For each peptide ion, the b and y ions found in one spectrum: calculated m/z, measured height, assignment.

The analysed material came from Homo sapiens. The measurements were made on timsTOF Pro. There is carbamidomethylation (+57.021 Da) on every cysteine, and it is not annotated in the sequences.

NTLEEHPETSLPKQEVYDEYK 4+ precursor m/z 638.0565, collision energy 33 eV
(310.176 55) "y2"
(359.158 59) "y5++"
(439.219 35) "y3"
(458.225 43) "b4"
(537.243 36) "y8++"
(554.246 100) "y4"
(626.296 34) "b11++"
(649.817 70) "y10++"
(717.309 63) "y5"
(749.875 51) "y12++"
(802.899 52) "b14++"
(816.377 31) "y6"
(913.446 50) "y15++"
(945.420 37) "y7"
(981.976 21) "y16++"

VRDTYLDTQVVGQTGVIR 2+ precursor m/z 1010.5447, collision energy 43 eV
(730.421 44) "y7"
(863.426 70) "b7"
(928.557 67) "y9"
(964.473 100) "b8"
(1157.664 79) "y11"

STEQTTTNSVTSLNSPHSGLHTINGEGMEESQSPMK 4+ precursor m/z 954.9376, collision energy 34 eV
(318.130 31) "b3"
(446.188 46) "b4"
(547.236 66) "b5"
(648.284 55) "b6"
(677.329 76) "y6"
(749.331 78) "b7"
(819.361 34) "y15++"
(893.416 37) "b17++"
(935.414 92) "y8"
(1016.459 53) "y19++"
(1049.475 37) "b10"
(1066.454 32) "y9"
(1084.989 49) "y20++"
(1252.518 49) "y11"
(1376.144 100) "b27++"
(1384.634 57) "y26++"
(1423.583 22) "y13"

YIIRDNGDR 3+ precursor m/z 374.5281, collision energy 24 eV
(347.167 33) "y3"
(366.673 53) "y6++"
(388.208 58) "b6++"
(423.215 100) "y7++"
(461.210 72) "y4"
(479.757 72) "y8++"
(576.237 42) "y5"

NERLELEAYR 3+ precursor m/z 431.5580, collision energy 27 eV
(257.143 24) "b4++"
(338.182 15) "y2"
(400.194 25) "b3"
(409.219 39) "y3"
(513.278 34) "b4"
(525.291 28) "y8++"
(538.262 100) "y4"
(589.812 25) "y9++"
(642.321 48) "b5"
(651.346 31) "y5"
(755.405 13) "b6"
(780.389 35) "y6"
(893.473 17) "y7"

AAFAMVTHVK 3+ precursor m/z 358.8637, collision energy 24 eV
(383.240 91) "y3"
(393.221 92) "y7++"
(484.288 92) "y4"
(583.356 100) "y5"
(714.397 84) "y6"
(785.434 73) "y7"

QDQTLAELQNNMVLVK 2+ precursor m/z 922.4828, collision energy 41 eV
(359.265 91) "y3"
(372.151 44) "b3"
(458.334 72) "y4"
(473.199 62) "b4"
(586.283 66) "b5"
(589.374 50) "y5"
(657.320 44) "b6"
(703.417 70) "y6"
(786.363 44) "b7"
(817.460 69) "y7"
(899.447 100) "b8"
(945.519 38) "y8"
(1058.603 32) "y9"
(1187.645 27) "y10"
(1258.682 46) "y11"
(1371.766 40) "y12"

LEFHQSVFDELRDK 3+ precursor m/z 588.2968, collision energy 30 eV
(243.134 34) "b2"
(262.140 47) "y2"
(330.687 46) "y5++"
(371.680 43) "b6++"
(388.201 58) "y6++"
(418.241 53) "y3"
(461.735 77) "y7++"
(527.261 50) "b4"
(531.325 56) "y4"
(552.261 66) "b9++"
(618.815 5) "y10++"
(655.320 27) "b5"
(660.367 97) "y5"
(687.344 52) "y11++"
(742.352 58) "b6"
(760.878 51) "y12++"
(775.394 100) "y6"
(808.889 5) "b13++"
(825.400 60) "y13++"
(841.420 22) "b7"
(922.463 44) "y7"
(988.489 41) "b8"
(1021.531 18) "y8"
(1108.563 26) "y9"
(1236.622 33) "y10"

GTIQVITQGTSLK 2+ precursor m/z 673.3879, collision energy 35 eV
(347.229 71) "y3"
(400.219 57) "b4"
(448.277 66) "y4"
(499.287 24) "b5"
(505.298 65) "y5"
(612.372 56) "b6"
(633.357 100) "y6"
(734.404 58) "y7"
(841.478 17) "b8"
(847.488 95) "y8"
(946.557 42) "y9"
(1074.615 36) "y10"
(1086.579 31) "b11"

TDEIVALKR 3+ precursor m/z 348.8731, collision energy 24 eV
(217.082 29) "b2"
(293.705 59) "y5++"
(303.214 36) "y2"
(350.247 31) "y6++"
(416.298 28) "y3"
(459.209 34) "b4"
(487.335 49) "y4"
(586.404 100) "y5"
(699.488 47) "y6"

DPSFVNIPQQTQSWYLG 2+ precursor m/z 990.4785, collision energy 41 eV
(213.087 11) "b2"
(300.119 19) "b3"
(352.187 18) "y3"
(447.187 7) "b4"
(538.266 15) "y4"
(546.256 46) "b5"
(625.298 7) "y5"
(660.299 47) "b6"
(753.357 5) "y6"
(773.383 100) "b7"
(854.404 6) "y7"
(870.436 6) "b8"
(982.463 4) "y8"
(998.494 11) "b9"
(1110.521 2) "y9"
(1126.553 4) "b10"
(1207.574 13) "y10"
(1227.600 5) "b11"
(1320.658 6) "y11"
(1355.659 11) "b12"
(1434.701 10) "y12"
(1442.691 6) "b13"
(1628.770 5) "b14"

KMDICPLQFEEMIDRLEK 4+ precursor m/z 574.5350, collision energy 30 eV
(276.155 31) "y2"
(375.170 61) "b3"
(389.239 88) "y3"
(429.714 100) "b7++"
(488.254 93) "b4"
(517.271 65) "y8++"
(545.341 40) "y4"
(581.792 75) "y9++"
(648.284 97) "b5"
(655.326 17) "y10++"
(660.367 57) "y5"
(719.356 73) "y11++"
(773.452 69) "y6"
(775.898 84) "y12++"
(858.421 35) "b7"
(904.492 29) "y7"
(1033.535 39) "y8"
(1162.577 42) "y9"

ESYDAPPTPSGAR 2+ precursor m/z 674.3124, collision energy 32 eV
(380.145 49) "b3"
(487.262 100) "y5"
(495.172 46) "b4"
(566.209 20) "b5"
(588.310 43) "y6"
(685.363 70) "y7"
(782.416 69) "y8"
(853.453 42) "y9"
(861.362 12) "b8"
(968.480 25) "y10"
(1102.469 34) "b11"